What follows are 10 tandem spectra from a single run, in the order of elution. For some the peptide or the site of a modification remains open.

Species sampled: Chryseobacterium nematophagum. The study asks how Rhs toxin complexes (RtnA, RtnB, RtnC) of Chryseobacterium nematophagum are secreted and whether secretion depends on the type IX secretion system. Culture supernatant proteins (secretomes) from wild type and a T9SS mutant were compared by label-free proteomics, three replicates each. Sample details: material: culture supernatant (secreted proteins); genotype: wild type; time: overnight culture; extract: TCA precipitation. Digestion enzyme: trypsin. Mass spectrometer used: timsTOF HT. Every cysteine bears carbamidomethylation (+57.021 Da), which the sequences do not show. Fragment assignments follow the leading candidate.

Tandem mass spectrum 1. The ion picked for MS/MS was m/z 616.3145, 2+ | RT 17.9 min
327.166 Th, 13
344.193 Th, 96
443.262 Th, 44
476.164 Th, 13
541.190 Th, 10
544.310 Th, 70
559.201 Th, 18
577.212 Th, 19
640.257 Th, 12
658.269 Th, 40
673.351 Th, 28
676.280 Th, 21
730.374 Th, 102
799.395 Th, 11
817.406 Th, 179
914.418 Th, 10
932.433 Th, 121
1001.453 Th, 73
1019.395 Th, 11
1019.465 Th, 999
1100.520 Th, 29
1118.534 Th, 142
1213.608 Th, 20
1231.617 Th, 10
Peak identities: 344.193 is y3 +NT(-h2o)K | 443.262 is y4 +V | 544.310 is y5 +T | 673.351 is y6 +E | 730.374 is y7 +G | 817.406 is y8 +S | 932.433 is y9 +D | 1019.465 is y10 +S | 1118.534 is y11 +V | 327.166 is y3-NH3 | 799.395 is y8-H2O | 914.418 is y9-H2O | 1001.453 is y10-H2O | 1100.520 is y11-H2O | 1231.617 is p
First choice: IVSDSGETVNT(-h2o)K
Confidence: 0.90
Other possibilities: nothing close
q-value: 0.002

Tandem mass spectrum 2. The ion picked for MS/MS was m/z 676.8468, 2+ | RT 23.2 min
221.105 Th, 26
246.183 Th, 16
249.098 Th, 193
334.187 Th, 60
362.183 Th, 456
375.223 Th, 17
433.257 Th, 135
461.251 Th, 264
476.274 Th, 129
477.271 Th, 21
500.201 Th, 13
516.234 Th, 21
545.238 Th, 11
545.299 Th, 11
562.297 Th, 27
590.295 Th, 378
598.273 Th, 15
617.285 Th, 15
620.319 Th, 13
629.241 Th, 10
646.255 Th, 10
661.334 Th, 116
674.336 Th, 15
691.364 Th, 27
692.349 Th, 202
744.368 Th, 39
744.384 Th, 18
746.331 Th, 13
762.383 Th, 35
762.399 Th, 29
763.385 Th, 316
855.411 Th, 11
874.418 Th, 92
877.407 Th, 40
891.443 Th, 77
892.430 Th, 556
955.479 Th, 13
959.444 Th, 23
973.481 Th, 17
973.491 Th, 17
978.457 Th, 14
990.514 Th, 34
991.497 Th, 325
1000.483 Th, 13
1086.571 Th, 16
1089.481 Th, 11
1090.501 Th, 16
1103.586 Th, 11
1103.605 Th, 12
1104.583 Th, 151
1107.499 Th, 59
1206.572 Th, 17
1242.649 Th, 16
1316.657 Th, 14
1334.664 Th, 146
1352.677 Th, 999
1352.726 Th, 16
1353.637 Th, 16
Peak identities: none made
First choice: none found

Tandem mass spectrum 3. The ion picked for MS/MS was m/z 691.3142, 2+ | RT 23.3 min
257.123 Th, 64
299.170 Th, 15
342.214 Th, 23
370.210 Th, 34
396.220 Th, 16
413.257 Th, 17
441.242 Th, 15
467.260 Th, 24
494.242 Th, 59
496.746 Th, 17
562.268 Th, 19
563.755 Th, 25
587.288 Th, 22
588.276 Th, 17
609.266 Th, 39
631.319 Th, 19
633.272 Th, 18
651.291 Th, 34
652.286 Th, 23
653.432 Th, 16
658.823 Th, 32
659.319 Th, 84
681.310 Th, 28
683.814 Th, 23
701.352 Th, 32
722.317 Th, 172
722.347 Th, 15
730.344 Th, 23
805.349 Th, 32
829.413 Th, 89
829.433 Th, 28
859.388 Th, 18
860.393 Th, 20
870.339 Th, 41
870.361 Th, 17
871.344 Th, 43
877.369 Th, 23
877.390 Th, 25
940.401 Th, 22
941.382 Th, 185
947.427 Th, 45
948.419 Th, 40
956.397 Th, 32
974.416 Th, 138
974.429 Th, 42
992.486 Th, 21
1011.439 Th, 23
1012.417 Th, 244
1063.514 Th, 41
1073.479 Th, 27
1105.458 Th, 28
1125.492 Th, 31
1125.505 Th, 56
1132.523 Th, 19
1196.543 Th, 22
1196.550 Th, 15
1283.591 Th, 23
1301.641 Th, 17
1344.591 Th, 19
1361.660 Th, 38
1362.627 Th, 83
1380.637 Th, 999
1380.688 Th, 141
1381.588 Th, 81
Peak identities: 494.242 is y4 | 609.266 is y5 +N(deam) | 870.339 is y7 +M(ox)N | 941.382 is y8 +A | 1012.417 is y9 +A | 1125.505 is y10 +L | 1196.543 is y11 +A | 257.123 is b3 +ANA | 370.210 is b4 +L | 441.242 is b5 +A | 659.319 is b7 +AM(ox) | 948.419 is y9-CH4SO | 342.214 is a4 | 299.170 is NAL internal | 871.344 is y7+i
First choice: ANALAAM(ox)NN(deam)SMTR
Confidence: 0.95
Other possibilities: nothing close
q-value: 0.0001

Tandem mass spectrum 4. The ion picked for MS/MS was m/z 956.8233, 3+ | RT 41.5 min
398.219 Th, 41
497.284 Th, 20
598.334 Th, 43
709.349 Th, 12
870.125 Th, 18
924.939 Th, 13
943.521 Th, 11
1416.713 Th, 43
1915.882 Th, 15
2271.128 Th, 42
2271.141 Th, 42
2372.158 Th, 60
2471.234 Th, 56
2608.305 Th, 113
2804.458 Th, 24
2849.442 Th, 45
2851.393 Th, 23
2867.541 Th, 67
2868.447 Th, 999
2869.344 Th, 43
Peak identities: 943.521 is y8 | 709.349 is y12^2 | 2271.128 is y20 | 2372.158 is y21 +T | 2471.234 is y22 +V | 2608.305 is y23 +H | 398.219 is b3 +FIH | 497.284 is b4 +V | 598.334 is b5 +T | 2868.447 is p
First choice: FIHVTPVNLSTNQPTM(ox)Q(deam)GNIIHAYR
Confidence: 0.30
Other possibilities: FIHVTPVNLSTNQ(deam)PTM(ox)QGNIIHAYR (prob. 0.20); FIHVTPVNLSTN(deam)QPTM(ox)QGNIIHAYR (prob. 0.15); FIHVTPVN(deam)LSTNQPTM(ox)QGNIIHAYR (prob. 0.15)
Too few site-determining ions to place the modification firmly.

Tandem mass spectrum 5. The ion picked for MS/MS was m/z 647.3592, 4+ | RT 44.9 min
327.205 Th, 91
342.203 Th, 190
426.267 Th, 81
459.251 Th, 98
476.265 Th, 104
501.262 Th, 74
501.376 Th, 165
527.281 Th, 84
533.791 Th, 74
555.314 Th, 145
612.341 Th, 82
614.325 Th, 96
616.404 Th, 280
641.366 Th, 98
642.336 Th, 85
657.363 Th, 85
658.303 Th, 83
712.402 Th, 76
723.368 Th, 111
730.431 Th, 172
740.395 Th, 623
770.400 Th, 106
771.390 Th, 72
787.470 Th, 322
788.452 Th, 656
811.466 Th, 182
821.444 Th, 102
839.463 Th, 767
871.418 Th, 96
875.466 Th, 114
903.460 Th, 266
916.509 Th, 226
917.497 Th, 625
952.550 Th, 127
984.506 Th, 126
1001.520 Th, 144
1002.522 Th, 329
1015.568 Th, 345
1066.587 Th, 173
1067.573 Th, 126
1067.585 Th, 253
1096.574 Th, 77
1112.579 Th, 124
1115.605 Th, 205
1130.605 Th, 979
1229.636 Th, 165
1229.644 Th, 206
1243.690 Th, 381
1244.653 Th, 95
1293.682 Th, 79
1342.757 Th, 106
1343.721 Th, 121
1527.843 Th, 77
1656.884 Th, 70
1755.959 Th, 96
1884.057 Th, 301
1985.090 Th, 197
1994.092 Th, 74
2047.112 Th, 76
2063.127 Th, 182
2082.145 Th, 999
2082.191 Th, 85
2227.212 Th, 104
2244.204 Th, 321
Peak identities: 501.376 is y4 | 616.404 is y5 +D | 788.452 is y7 +GN(deam) | 917.497 is y8 +E | 459.251 is y8^2 | 1130.605 is y10 +NV | 1243.690 is y11 +I | 1342.757 is y12 +V | 1527.843 is y14 +GQ | 1656.884 is y15 +E | 1755.959 is y16 +V | 1884.057 is y17 +K | 1985.090 is y18 +T | 2082.145 is y19 +P | 342.203 is b3 +LDI | 1244.653 is b11 | 1343.721 is b12 +V | 2227.212 is y20-H2O | 327.205 is PTK internal | 555.314 is PTKVE internal
First choice: LDIYPTKVEGQVINVEGN(deam)DKILK
Confidence: 0.75
Other possibilities: LDIYPTKVEGQVIN(deam)VEGNDKILK (prob. 0.20)
Too few site-determining ions to place the modification firmly.

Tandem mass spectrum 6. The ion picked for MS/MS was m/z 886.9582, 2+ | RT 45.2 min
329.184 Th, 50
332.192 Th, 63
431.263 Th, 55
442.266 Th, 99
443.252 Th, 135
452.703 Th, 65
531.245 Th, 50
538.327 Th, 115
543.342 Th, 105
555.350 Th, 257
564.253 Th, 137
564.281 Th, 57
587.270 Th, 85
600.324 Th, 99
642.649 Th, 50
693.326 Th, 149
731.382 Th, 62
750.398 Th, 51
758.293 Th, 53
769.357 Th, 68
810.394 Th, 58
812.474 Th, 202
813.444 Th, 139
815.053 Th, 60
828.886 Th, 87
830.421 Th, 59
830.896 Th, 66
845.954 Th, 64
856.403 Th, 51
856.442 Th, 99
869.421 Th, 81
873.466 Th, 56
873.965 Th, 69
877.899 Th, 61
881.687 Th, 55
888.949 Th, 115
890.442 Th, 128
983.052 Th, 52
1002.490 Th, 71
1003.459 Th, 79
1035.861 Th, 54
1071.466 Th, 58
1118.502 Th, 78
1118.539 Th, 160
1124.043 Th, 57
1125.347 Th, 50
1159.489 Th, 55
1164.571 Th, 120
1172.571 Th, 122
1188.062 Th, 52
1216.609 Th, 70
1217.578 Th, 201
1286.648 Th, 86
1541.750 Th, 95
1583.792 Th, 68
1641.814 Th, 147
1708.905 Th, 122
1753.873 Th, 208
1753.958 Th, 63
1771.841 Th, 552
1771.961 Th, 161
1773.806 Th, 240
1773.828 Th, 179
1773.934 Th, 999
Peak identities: 564.281 is y5 | 693.326 is y6 +Q(deam) | 1118.502 is y10 | 1217.578 is y11 +V | 442.266 is b4 | 555.350 is b5 +I | 1641.814 is y15-NH3 | 538.327 is b5-NH3
First choice: LSLQIVDNPVQ(deam)NGM(ox)VK selected as M+1
Confidence: 0.45
Other possibilities: LSLQ(deam)IVDNPVQ(deam)NGM(ox)VK (prob. 0.30)
The 1 Da shift has two readings: isotope or deamidation.

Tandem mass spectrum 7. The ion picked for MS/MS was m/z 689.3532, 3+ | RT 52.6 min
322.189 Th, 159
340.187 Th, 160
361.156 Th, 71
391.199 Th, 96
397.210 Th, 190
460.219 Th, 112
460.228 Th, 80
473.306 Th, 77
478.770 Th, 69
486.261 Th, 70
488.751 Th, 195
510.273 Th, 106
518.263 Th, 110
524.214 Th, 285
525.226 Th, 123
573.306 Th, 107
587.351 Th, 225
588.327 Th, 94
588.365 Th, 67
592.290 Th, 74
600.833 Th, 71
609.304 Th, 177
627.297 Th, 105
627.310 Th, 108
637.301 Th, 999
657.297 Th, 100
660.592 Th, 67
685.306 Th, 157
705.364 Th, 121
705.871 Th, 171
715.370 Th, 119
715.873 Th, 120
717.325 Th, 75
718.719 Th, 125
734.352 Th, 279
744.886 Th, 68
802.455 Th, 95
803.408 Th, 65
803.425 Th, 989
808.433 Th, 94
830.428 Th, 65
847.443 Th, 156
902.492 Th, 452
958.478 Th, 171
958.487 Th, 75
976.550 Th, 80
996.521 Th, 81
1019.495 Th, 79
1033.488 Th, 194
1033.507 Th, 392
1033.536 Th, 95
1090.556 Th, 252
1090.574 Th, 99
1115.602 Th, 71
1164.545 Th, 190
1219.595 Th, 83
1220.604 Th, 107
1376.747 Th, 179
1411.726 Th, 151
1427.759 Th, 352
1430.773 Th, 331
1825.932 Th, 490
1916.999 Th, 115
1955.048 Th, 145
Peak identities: 473.306 is y4 | 587.351 is y5 +N | 803.425 is y7 +SQ(deam) | 902.492 is y8 +V | 1033.536 is y9 +M | 1090.556 is y10 +G | 1219.595 is y11 +E | 715.370 is y13^2 +PI | 361.156 is b3 +M(ox)VN | 524.214 is b4 +Y | 637.301 is b5 +I | 734.352 is b6 +P | 847.443 is b7 +I | 1033.507 is b9 +EG | 1164.545 is b10 +M | 1411.726 is y13-H2O | 460.219 is b4-CH4SO | 573.306 is b5-CH4SO | 717.325 is b6-NH3 | 958.478 is b8-H2O | 609.304 is a5 | 340.187 is PIE internal | 391.199 is NYI internal | 397.210 is PIEG internal | 715.873 is y13^2+i | 1220.604 is y11+i
First choice: M(ox)VNYIPIEGMVSQ(deam)NVLNK
Confidence: 0.85
Other possibilities: M(ox)VNYIPIEGMVSQN(deam)VLNK (prob. 0.10)
Too few site-determining ions to place the modification firmly.
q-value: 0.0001

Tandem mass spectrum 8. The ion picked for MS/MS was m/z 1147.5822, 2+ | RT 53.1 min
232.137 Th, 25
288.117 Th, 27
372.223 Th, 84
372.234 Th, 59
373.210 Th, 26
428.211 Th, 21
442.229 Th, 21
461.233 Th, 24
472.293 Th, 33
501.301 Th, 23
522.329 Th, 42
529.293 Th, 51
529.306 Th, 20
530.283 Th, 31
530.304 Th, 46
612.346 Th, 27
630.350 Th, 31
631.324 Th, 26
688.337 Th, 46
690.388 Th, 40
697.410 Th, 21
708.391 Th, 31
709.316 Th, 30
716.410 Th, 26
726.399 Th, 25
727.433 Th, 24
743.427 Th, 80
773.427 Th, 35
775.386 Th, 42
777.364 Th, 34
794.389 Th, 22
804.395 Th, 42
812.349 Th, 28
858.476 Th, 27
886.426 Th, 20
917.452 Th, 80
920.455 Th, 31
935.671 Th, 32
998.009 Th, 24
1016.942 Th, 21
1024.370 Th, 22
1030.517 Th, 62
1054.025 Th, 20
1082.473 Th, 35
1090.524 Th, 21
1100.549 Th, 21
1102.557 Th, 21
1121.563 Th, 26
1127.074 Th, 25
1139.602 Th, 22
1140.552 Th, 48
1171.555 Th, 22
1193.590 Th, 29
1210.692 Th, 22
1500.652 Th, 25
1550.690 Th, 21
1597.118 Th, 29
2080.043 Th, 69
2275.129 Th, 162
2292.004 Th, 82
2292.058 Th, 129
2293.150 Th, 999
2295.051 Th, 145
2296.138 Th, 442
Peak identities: 372.223 is y3 +PQK | 631.324 is y5 +CV | 688.337 is y6 +G | 775.386 is y7 +S | 917.452 is y9 +AA | 1030.517 is y10 +I | 1193.590 is y11 +Y | 1550.690 is y15 | 1090.524 is y21^2 | 529.293 is b5 | 630.350 is b6 +T | 743.427 is b7 +L | 1100.549 is b11 | 612.346 is b6-H2O | 726.399 is b7-NH3 | 501.301 is a5 | 2293.150 is p
First choice: ITSQVTLN(deam)GNAYIAASGCVPQK selected as M+1
Confidence: 0.85
Other possibilities: nothing close

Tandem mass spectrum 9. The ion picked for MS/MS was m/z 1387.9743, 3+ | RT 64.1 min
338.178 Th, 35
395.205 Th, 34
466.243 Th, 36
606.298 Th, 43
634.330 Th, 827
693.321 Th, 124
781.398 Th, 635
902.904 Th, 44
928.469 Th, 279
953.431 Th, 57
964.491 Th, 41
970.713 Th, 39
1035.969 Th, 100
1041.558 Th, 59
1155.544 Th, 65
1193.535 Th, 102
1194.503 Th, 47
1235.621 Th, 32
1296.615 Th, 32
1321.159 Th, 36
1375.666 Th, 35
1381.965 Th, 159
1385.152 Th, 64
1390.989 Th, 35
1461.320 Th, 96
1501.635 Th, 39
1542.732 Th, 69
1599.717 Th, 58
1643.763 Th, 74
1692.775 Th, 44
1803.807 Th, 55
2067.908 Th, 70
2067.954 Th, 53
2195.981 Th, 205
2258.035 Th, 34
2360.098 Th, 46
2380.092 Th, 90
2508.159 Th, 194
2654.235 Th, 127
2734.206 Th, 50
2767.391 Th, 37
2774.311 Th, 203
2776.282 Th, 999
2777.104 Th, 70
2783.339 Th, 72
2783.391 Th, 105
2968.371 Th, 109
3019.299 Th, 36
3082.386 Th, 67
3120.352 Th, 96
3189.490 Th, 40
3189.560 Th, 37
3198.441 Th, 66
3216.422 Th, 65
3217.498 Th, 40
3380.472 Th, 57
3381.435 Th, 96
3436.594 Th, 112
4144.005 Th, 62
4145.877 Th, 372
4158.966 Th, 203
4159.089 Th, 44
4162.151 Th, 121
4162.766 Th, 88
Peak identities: 338.178 is y2 +YR | 395.205 is y3 +G | 466.243 is y4 +A | 634.330 is y6 +PA | 781.398 is y7 +F | 928.469 is y8 +F | 1041.558 is y9 +L | 1542.732 is y14 | 1643.763 is y15 +T | 1803.807 is y16 +C | 2067.908 is y18 +YT | 2195.981 is y19 +Q | 2380.092 is y21 +AL | 2508.159 is y23 +GA | 2968.371 is y27 | 3198.441 is y29 +DD | 1599.717 is y29^2 | 606.298 is b6 | 693.321 is b7 +S | 964.491 is b10 +TGL | 2258.035 is b22 | 2734.206 is b26 | 3381.435 is b32 | 1296.615 is y12-NH3 | 3216.422 is b31-H2O | 1381.965 is p-H2O^3
First choice: SNVGTFSTGLDDPTN(deam)FGAALQYTCTNN(deam)GNTLFFPAAGYR
Confidence: 0.40
Other possibilities: SNVGTFSTGLDDPTNFGAALQYTCTNN(deam)GNTLFFPAAGYR selected as M+1 (prob. 0.30); SNVGTFSTGLDDPTN(deam)FGAALQYTCTN(deam)NGNTLFFPAAGYR (prob. 0.10); SNVGTFSTGLDDPTN(deam)FGAALQYTCTNNGN(deam)TLFFPAAGYR (prob. 0.05)
Protein's organism: Chryseobacterium nematophagum

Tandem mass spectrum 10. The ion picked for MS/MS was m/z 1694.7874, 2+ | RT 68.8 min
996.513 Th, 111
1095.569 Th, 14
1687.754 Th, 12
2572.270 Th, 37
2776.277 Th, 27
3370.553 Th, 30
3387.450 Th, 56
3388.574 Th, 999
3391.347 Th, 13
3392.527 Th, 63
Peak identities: 996.513 is y8 | 1095.569 is y9 +V | 3388.574 is p
First choice: ETQ(deam)NANWTNFYSNIQGFNYVPGYEYVLR
Confidence: 0.10
Other possibilities: ETQNANWTN(deam)FYSNIQGFNYVPGYEYVLR (prob. 0.05); ETQNANWTNFYSNIQGFNYVPGYEYVLR selected as M+1 (prob. 0.05); ETQNAN(deam)WTNFYSNIQGFNYVPGYEYVLR (prob. 0.05)